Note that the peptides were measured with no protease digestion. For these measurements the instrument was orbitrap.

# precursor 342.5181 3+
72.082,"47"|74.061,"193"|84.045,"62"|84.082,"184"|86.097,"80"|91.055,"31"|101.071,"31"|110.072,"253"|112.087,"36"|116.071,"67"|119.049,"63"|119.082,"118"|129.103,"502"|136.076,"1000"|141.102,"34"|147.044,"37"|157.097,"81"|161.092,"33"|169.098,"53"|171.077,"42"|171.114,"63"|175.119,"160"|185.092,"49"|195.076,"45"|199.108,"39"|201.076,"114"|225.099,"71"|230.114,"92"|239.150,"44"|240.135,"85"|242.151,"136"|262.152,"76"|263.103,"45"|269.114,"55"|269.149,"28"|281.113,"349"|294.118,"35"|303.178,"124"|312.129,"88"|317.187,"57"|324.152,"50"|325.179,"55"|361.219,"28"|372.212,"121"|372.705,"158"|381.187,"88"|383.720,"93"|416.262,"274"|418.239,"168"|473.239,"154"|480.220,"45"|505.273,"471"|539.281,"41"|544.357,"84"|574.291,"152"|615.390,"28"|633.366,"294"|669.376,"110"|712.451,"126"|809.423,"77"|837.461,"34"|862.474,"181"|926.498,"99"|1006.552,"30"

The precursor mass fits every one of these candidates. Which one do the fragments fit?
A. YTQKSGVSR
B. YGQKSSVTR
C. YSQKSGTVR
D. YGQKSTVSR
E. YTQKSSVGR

A

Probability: 0.99
Fragment assignments:
72.082 imm V
74.061 imm T
84.045 imm Q-NH3
84.082 imm K-NH3
101.071 imm Q
112.087 imm R-NH3
136.076 imm Y
175.119 y1
262.152 y2
317.187 y6++
361.219 y3
372.212 y7-H2O++
372.705 y7-NH3++
418.239 y4
505.273 y5
633.366 y6
862.474 y8